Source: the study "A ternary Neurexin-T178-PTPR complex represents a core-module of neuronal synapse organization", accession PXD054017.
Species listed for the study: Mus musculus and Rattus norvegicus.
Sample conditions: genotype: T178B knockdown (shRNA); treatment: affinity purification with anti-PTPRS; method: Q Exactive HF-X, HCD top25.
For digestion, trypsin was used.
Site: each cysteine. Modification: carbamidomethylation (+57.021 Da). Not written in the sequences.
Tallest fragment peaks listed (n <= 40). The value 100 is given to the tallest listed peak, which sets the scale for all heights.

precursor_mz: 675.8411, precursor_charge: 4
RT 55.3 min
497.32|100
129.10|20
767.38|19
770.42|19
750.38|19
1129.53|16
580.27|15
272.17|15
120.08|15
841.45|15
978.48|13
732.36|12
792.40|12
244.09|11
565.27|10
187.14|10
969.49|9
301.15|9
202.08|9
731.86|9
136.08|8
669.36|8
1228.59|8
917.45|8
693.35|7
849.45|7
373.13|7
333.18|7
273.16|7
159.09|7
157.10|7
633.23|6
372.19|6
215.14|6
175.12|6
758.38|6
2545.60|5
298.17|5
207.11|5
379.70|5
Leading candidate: EPKDQIGVSGGVASFVCQATGDPKPR
P(correct): 0.90
Not ruled out: none
Modifications: only the fixed ones; Elemental formula: C115H186N34O39S; Calculated mass: 2699.3337 Da; Error: +0.6 ppm; Neutral mass: 2699.335 Da
Peak assignments:
120.08 imm(F)
129.10 GV-CO internal
157.10 GV internal
175.12 y1
202.08 SGG internal
244.09 DQ internal
272.17 y2
301.15 QAT internal
372.19 KDQ internal
497.32 y4
565.27 y10^2
580.27 b5-H2O
669.36 y6
693.35 b6-H2O
731.86 y13^2
750.38 b7-H2O
758.38 y14-H2O^2
767.38 y14^2
770.42 y7
841.45 y8
849.45 b8-H2O
917.45 y18^2
969.49 y9
1129.53 y10
1228.59 y11